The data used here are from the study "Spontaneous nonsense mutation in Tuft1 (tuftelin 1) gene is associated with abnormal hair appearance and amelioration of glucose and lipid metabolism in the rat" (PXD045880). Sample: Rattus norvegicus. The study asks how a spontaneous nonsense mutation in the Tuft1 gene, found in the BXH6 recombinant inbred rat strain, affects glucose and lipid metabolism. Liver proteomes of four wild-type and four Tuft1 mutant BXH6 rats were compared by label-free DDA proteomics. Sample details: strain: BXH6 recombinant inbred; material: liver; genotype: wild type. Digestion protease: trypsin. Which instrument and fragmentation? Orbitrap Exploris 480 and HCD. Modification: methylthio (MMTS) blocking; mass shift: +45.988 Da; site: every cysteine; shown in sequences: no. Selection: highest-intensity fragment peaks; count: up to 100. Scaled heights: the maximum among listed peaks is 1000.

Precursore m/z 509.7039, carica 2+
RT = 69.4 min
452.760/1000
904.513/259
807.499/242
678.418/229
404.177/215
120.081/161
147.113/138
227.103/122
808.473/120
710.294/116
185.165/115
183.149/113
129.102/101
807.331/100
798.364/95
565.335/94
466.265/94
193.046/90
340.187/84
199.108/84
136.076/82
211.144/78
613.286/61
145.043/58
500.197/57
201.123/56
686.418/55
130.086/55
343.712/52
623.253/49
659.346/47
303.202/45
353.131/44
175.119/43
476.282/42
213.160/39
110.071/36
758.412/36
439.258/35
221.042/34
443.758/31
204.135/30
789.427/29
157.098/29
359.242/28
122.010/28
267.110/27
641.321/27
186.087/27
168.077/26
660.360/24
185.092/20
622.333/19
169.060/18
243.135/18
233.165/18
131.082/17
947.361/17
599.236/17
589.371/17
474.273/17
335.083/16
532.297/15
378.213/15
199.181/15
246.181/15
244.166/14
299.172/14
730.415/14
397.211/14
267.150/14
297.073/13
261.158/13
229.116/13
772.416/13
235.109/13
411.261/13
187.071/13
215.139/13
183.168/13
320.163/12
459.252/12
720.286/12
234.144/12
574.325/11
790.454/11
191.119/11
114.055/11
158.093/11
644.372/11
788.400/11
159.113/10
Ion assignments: 120.081 = Imm-F | 129.102 = y1-H2O | 130.086 = y1-NH3 | 147.113 = y1 | 193.046 = a2 | 204.135 = y2 | 221.042 = b2 | 353.131 = y3 | 500.197 = y4 | 613.286 = y5 | 798.364 = y7 | 947.361 = y8
First choice: ACGQIFCGK
How sure: probable
Modifications: only the fixed ones
Elemental formula: C41H67N11O11S4
Calculated monoisotopic mass: 1017.3904 Da
Protein match: Hepatocyte growth factor-regulated tyrosine kinase substrate (Hgs, Q9JJ50)
Residues: 184-192
Species: Rattus norvegicus
Observed mass: 1017.393 Da
Order not fixed by the main ion series: G3-Q4